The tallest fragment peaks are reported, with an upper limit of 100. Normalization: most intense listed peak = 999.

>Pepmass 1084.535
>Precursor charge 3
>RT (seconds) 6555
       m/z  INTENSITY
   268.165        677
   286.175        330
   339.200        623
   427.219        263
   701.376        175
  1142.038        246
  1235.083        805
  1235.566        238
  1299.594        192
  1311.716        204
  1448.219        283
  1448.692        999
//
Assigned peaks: 1142.04 [y20++]; 1235.08 [y21++]; 1299.59 [y22++]; 1448.22 [y25++]; 286.18 [b3]; 268.17 [b3-H2O]; 339.20 [b4-H2O]; 427.22 [internal-PSLE]
Potential peptides:
#1 VVSAPSLEWFDEQDAEYRESVLPASVTAR	60%
Observed mass: 3250.583 Da

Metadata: The biological material was derived from Microbacterium sp. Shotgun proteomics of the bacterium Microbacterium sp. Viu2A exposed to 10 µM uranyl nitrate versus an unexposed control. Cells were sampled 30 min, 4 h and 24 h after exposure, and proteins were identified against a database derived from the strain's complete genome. Protease used: trypsin. Tandem mass spectra were obtained on Q Exactive HF.